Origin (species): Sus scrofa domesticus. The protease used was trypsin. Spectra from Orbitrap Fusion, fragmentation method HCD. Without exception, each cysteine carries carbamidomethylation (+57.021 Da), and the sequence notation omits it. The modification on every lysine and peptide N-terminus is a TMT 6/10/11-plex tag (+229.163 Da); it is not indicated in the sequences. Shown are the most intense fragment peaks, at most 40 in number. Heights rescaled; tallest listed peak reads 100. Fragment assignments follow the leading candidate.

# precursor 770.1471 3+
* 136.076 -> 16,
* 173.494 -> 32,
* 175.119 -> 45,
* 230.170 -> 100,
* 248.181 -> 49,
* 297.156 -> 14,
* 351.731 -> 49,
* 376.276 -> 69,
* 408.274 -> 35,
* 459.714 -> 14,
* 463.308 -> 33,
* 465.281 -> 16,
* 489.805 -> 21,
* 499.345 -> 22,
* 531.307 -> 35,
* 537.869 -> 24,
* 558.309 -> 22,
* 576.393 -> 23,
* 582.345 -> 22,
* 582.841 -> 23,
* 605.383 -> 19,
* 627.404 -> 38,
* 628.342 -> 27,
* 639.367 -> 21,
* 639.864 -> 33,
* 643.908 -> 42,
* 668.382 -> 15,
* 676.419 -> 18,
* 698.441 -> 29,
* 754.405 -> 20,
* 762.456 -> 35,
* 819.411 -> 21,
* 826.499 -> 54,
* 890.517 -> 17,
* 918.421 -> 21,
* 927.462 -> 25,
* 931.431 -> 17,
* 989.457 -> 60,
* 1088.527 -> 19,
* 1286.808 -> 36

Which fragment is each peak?
376.28 -> y1, 537.87 -> y5++, 1286.81 -> y7, 643.91 -> y7++, 499.35 -> b3, 627.40 -> b4, 698.44 -> b5, 826.50 -> b6, 297.16 -> internal AQP, 230.17 -> cleaved tag

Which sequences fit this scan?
{"VGLQAQPVPDEIVKK": 0.99}

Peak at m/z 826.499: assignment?
The m/z 826.499 peak is b6, meaning the first 6 residues (VGLQAQ), charge 1+.

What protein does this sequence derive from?
Ankyrin 3 (A0A8D0NUY2), residues 1176 to 1190; number of other genes with the same peptide: 91.

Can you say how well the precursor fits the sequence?
Expected m/z 770.1451; deviation +2.6 ppm.

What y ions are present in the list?
y1, y5 and y7.